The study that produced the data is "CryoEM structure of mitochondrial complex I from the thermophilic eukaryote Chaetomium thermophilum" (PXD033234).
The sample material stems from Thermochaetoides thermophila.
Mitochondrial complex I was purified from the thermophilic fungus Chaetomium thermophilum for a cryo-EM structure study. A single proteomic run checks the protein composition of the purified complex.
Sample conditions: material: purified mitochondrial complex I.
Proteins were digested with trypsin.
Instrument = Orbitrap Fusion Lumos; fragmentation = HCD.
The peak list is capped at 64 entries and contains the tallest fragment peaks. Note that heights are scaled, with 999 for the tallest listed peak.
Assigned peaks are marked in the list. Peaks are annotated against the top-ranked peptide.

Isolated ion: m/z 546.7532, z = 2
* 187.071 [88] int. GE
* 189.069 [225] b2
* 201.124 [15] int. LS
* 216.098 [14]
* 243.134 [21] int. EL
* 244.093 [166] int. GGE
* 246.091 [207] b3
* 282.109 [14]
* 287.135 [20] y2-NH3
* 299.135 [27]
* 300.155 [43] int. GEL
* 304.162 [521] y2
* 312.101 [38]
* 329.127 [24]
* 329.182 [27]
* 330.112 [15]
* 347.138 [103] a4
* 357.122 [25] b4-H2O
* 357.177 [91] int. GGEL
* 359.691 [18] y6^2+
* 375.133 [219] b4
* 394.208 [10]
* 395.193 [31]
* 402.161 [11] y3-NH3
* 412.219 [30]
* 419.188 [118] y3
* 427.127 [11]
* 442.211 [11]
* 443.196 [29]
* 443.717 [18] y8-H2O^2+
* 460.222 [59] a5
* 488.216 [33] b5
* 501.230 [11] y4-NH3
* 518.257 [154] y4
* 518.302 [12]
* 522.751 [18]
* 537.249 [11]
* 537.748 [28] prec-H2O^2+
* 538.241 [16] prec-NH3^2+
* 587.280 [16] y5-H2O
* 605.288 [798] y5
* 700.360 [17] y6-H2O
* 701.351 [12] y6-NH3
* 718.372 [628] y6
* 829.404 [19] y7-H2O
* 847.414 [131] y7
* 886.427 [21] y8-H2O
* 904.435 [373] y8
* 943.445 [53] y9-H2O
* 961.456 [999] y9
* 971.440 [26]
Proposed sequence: MGGELSVDER - confident, 99%
Calculated mass: 1091.4917 Da | Share of listed intensity explained: 94% | Cleavages seen: 8 of 9 | Protein match: 14-3-3 domain-containing protein (CTHT_0054160, G0SBN0) | Position in protein: 34-43 | Species: Chaetomium thermophilum